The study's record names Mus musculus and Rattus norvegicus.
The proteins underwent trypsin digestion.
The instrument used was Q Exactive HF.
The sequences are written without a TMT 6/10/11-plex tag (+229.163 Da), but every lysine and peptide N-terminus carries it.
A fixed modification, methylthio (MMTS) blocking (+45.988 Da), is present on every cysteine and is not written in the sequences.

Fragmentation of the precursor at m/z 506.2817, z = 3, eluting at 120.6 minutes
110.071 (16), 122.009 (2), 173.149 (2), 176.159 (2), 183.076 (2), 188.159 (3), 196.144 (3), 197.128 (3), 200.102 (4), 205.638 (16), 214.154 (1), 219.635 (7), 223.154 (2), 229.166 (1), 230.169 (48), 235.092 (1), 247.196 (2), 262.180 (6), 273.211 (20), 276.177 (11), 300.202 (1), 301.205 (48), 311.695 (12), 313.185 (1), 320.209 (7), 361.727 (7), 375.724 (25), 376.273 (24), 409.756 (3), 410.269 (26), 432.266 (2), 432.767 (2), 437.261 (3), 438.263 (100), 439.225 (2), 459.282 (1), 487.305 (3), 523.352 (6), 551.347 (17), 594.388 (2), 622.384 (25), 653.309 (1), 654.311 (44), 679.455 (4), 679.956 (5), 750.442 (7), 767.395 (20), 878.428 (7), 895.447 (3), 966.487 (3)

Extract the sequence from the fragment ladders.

The precursor appears at m/z 506.2817 with charge 3+; its neutral mass is 1515.823 Da.

The y series goes from the C-terminus, and its starting value is water plus a proton (19.018):
y1 376.273: +357.255 = K(+229.16)
y3 654.311: +278.038 = maybe C(+45.99) + E; order not shown
y4 767.395: +113.084 = L/I
y5 895.447: +128.052 = Q
y6 966.487: +71.040 = A
What remains between the final y ion and the whole peptide (MH+)? 550.34 = residues not identified by this step

b series, N-terminal residue first, counted from a proton (1.007):
b1 301.205: +300.198 = A with the terminal +229.16
b2 438.263: +137.058 = H
b3 551.347: +113.084 = L/I
b4 622.384: +71.037 = A
b5 750.442: +128.058 = Q

Combined: AHLAQL[gap 278.038]K. These steps give only the mass of each gap. Any L could be I.

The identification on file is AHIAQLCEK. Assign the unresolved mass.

C(mmts)E weighs 278.039, for the gap of 278.038.
The peptide's calculated mass is 1515.831 Da.

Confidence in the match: 0.99
Fragment annotation:
y1+ 376.27
y3+ 654.31
y4+ 767.40
y5+ 895.45
y6+ 966.49
b1+ 301.21
b2+ 438.26
b2++ 219.64
b3+ 551.35
b3++ 276.18
b4+ 622.38
b4++ 311.70
b5+ 750.44
b5++ 375.72
b6++ 432.27
y2-H2O+ 487.31
y5-NH3+ 878.43
y5-H2O++ 439.23
a1+ 273.21
a2+ 410.27
a3+ 523.35
a4+ 594.39
internal AQ 200.10
internal IAQ 313.19
imm. H 110.07
cleaved tag 230.17
b6++ isotope 432.77